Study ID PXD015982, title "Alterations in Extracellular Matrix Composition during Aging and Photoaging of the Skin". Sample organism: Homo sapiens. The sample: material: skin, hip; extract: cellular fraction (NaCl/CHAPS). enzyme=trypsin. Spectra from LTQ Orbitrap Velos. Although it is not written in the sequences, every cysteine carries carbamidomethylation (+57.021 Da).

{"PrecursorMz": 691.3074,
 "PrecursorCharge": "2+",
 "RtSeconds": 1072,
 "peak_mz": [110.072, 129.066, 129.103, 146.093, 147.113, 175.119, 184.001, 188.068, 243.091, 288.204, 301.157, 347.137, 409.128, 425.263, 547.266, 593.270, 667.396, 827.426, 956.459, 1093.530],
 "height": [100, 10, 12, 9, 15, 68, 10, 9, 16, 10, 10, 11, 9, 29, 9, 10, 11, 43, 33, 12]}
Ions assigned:
175.12	y1 +R
288.20	y2 +I
425.26	y3 +H
667.40	y5 +IE
827.43	y6 +C
956.46	y7 +E
1093.53	y8 +H
547.27	y8(2+)
409.13	b3-17
110.07	imm H
Hits:
1. QCHECIEHIR (near certain, 99%)
Modified residues: only the fixed ones
Precursor mass error: -1.8 ppm
Bond coverage: 7 of 9
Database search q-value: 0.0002
Source protein: Probable serine carboxypeptidase CPVL (CPVL, Q9H3G5)
Residues: 270-279
Protein's organism: Homo sapiens
Measured neutral mass: 1380.600 Da
Order not shown by the fragments: Q1-C2, I6-E7